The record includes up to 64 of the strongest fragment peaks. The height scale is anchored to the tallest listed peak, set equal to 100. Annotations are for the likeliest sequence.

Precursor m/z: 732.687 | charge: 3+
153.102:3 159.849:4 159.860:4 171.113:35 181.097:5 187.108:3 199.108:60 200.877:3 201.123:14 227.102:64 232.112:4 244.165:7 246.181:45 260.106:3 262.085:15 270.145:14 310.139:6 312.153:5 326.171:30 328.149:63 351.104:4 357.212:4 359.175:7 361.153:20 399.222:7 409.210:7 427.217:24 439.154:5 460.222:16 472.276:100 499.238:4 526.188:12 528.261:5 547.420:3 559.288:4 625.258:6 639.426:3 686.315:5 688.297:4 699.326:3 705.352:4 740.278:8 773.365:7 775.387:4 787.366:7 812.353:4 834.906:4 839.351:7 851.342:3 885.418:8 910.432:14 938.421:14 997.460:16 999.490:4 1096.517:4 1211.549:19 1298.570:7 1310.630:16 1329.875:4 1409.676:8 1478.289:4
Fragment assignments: 246.181 = y2 +VK, 472.276 = y4 +PE, 773.365 = y6 +E[Carbamidomethyl]D, 910.432 = y7 +H, 997.460 = y8 +S, 499.238 = y8++, 1096.517 = y9 +V, 1211.549 = y10 +D, 1310.630 = y11 +V, 1409.676 = y12 +V, 705.352 = y12++, 834.906 = y14++ +C[Carbamidomethyl]V, 885.418 = y15++ +T, 999.490 = y17++ +EV, 199.108 = b2 +TP, 328.149 = b3 +E, 427.217 = b4 +V, 528.261 = b5 +T, 688.297 = b6 +C[Carbamidomethyl], 787.366 = b7 +V, 357.212 = y3-H2O, 181.097 = b2-H2O, 310.139 = b3-H2O, 409.210 = b4-H2O, 171.113 = a2, 399.222 = a4, 187.108 = int. VS, 201.123 = int. VT, 227.102 = int. PE, 232.112 = int. C[Carbamidomethyl]V-CO, 260.106 = int. C[Carbamidomethyl]V, 262.085 = int. TC[Carbamidomethyl], 326.171 = int. PEV, 359.175 = int. C[Carbamidomethyl]VV, 361.153 = int. VTC[Carbamidomethyl], 439.154 = int. HE[Carbamidomethyl]D, 460.222 = int. VTC[Carbamidomethyl]V, 526.188 = int. SHE[Carbamidomethyl]D, 686.315 = int. PEVTC[Carbamidomethyl]V
What it could be:
1) TPEVTC[Carbamidomethyl]VVVDVSHE[Carbamidomethyl]DPEVK - 35%
2) TPEVTC[Carbamidomethyl]VVVDVSHED[Carbamidomethyl]PEVK - 30%
3) TPEVTC[Carbamidomethyl]VVVDVSH[Carbamidomethyl]EDPEVK - 5%
4) anything else - 30%

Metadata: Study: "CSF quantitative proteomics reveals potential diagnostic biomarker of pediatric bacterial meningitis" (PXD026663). This sample is of Homo sapiens origin. Sample conditions: material: cerebrospinal fluid. The enzyme used for digestion was trypsin. The data come from Q Exactive. Fragment m/z values are singly charged equivalents where a charge could be assigned, and as recorded otherwise.